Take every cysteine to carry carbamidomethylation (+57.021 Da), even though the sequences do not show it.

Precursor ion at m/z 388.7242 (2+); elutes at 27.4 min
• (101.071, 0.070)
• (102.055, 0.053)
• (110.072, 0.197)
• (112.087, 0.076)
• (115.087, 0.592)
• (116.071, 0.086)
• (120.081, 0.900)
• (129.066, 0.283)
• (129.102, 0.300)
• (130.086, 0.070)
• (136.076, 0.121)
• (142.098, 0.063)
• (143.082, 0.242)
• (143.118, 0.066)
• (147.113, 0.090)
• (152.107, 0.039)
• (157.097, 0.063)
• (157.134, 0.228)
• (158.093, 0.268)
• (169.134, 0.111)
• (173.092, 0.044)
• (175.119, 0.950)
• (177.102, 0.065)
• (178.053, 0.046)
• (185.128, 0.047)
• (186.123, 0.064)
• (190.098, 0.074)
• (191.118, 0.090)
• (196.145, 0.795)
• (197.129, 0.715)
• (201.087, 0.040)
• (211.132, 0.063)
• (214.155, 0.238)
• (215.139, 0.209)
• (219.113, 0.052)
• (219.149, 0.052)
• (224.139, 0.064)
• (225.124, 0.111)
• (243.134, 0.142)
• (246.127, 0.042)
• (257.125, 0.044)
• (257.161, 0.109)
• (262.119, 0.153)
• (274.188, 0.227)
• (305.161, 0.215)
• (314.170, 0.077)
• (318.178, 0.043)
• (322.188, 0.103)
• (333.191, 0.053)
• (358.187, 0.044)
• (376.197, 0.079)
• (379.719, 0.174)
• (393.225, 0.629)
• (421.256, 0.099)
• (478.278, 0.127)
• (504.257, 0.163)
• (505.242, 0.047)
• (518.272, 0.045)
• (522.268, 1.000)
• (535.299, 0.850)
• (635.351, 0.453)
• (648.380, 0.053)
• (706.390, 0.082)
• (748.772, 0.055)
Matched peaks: a1 (101.07); imm(R-NH3) (112.09); imm(F) (120.08); y1-NH3 (158.09); y1 (175.12); a2 (214.16); b2-H2O (224.14); b2-NH3 (225.12); y2-NH3 (257.16); GGF internal (262.12); y2 (274.19); prec-H2O^2 (379.72); y3 (421.26); y4 (478.28); y5-NH3 (518.27); y5 (535.30); y6 (648.38)
Putative peptide: QIGGFVR - almost certain
PTMs: none | Formula: C35H57N11O9 | Calculated mass: 775.4341 Da | Precursor error: -0.3 ppm | Neutral mass: 775.434 Da | Residues the ladder does not order: none

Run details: The sample was prepared from Macrostomum lignano. Recorded for this sample: strain: DV1. The digestion used trypsin. The peptide ions were fragmented by HCD; the mass spectrometer was Q Exactive.